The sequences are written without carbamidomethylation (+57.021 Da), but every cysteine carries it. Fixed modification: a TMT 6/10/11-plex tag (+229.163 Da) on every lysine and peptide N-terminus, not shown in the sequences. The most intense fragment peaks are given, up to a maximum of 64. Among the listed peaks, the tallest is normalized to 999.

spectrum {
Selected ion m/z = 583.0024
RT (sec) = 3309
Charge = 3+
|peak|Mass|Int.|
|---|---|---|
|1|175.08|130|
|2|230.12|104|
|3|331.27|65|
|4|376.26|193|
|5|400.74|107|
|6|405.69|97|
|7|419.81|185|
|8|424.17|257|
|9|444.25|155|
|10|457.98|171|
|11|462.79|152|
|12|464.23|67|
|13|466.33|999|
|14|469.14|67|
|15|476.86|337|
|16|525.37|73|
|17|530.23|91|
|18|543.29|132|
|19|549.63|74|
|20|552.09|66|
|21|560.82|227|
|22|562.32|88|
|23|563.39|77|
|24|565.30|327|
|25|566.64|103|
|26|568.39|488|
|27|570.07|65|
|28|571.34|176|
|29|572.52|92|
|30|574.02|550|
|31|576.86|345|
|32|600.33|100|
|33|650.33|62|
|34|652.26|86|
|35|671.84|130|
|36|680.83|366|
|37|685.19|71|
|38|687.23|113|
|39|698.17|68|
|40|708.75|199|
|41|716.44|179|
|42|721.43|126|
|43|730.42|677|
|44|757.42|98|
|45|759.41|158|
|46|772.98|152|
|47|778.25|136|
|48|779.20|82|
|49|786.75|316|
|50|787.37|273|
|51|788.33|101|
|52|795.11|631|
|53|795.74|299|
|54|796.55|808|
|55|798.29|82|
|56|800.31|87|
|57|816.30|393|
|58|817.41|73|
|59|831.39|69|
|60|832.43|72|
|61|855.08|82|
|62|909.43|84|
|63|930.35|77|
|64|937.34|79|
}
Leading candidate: none found

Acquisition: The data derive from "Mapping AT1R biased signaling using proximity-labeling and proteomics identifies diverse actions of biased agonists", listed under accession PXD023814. The biological source of the sample is Homo sapiens. Protease for the digest: trypsin. The experiment used CID for fragmentation. Fragment tolerance: 0.5 m/z.